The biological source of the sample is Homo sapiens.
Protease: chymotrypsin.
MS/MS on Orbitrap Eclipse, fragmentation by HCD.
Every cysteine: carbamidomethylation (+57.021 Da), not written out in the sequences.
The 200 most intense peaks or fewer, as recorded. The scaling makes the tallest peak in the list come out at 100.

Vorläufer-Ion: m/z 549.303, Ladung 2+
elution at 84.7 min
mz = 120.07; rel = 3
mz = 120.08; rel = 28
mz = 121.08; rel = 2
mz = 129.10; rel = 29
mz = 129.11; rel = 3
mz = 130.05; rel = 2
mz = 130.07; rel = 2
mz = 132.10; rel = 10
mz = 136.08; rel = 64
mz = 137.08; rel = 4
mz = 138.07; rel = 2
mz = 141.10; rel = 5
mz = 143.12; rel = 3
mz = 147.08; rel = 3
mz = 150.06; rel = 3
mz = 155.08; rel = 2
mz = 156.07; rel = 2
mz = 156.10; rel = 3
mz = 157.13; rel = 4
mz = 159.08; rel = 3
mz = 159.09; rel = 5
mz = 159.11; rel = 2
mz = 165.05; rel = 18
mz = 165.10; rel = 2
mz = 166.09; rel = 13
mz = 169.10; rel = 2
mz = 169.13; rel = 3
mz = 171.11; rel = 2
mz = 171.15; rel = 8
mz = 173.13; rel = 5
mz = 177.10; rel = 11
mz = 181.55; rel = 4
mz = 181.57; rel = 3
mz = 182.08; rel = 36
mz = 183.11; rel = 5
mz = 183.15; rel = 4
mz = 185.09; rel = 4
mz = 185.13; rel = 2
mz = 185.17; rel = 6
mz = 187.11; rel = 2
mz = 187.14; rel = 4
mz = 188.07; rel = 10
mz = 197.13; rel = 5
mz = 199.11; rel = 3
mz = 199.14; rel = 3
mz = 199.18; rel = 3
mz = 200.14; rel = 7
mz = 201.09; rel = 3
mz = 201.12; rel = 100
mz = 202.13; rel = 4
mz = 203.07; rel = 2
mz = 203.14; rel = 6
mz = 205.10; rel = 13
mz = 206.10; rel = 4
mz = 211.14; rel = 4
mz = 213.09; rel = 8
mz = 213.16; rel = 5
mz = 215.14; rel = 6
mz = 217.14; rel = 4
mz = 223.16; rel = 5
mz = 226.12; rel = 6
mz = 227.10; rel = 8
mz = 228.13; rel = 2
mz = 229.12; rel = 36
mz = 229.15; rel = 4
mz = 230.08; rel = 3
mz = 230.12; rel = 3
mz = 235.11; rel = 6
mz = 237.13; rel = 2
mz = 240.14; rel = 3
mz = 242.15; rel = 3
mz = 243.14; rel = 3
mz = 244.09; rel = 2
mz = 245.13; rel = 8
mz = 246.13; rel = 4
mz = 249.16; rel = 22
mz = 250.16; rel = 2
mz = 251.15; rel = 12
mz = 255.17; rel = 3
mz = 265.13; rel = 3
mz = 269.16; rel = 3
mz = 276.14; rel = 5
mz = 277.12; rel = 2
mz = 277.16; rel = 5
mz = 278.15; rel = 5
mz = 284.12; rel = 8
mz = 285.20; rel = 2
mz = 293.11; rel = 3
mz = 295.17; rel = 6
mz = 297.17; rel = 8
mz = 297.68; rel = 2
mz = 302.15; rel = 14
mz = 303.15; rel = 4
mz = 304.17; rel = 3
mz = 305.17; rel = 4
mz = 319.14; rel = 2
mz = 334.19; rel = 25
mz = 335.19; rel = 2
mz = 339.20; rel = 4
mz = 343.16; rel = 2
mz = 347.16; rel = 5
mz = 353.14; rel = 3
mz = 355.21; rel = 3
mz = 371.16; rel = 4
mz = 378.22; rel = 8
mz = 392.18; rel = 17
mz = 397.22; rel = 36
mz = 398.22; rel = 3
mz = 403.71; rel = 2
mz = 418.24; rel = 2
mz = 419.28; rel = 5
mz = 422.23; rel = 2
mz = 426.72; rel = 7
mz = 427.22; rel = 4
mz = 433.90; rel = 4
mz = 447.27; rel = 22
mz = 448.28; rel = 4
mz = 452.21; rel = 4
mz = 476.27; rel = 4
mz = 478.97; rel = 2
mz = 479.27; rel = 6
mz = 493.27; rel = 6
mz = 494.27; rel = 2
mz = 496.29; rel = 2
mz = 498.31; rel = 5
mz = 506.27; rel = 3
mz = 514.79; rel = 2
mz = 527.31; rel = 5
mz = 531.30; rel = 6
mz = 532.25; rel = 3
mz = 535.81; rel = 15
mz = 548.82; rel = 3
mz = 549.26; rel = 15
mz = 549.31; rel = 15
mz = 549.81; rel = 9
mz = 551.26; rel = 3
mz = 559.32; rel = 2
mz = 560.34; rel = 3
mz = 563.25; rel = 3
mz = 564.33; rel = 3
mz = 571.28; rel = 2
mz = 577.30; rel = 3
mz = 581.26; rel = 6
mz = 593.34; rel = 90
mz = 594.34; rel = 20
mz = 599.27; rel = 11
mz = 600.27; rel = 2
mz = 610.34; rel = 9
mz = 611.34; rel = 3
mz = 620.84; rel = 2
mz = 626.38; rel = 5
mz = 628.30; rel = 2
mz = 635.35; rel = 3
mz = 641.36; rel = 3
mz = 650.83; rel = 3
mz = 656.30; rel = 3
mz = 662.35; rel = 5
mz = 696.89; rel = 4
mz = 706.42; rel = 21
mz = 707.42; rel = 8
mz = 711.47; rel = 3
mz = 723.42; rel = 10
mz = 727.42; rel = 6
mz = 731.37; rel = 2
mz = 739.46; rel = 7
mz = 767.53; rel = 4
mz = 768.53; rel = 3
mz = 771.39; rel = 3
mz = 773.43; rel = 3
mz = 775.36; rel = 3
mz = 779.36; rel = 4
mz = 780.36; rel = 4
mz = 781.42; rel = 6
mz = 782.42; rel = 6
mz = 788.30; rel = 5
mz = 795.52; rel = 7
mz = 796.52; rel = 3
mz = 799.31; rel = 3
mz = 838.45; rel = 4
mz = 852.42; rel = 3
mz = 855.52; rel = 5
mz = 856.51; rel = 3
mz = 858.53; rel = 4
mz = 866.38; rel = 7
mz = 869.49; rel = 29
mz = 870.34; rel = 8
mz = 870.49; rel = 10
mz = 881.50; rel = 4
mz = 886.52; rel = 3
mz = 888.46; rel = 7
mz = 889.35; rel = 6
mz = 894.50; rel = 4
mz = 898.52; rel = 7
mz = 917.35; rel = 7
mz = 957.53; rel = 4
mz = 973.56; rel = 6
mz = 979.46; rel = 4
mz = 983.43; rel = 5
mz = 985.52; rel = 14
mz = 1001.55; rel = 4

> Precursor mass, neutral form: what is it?
1096.591 Da [(m/z − 1.00728) × 2].

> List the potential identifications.
DIYIPVHIQ
Probability correct: 0.99

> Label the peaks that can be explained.
147.08 [y1], 397.22 [y3], 496.29 [y4], 593.34 [y5], 297.17 [y5(2+)], 706.42 [y6], 869.49 [y7], 229.12 [b2], 392.18 [b3], 838.45 [b7], 476.27 [b8(2+)], 130.05 [y1-17], 242.15 [y2-18], 243.14 [y2-17], 240.14 [y4-17(2+)], 201.12 [a2], 334.19 [int(PVH)], 447.27 [int(IPVH)], 136.08 [imm(Y)], 137.08 [imm(Y) M+1], 202.13 [a2 M+1], 297.68 [y5(2+) M+1], 335.19 [int(PVH) M+1], 398.22 [y3 M+1], 448.28 [int(IPVH) M+1], 594.34 [y5 M+1], 707.42 [y6 M+1], 870.49 [y7 M+1]

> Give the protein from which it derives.
Misshapen-like kinase 1 (MINK1, Q8N4C8), residues 1199 to 1207.

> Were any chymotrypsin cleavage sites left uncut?
1; cleavage was missed after Y3.

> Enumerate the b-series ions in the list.
b2, b3, b7 and b8.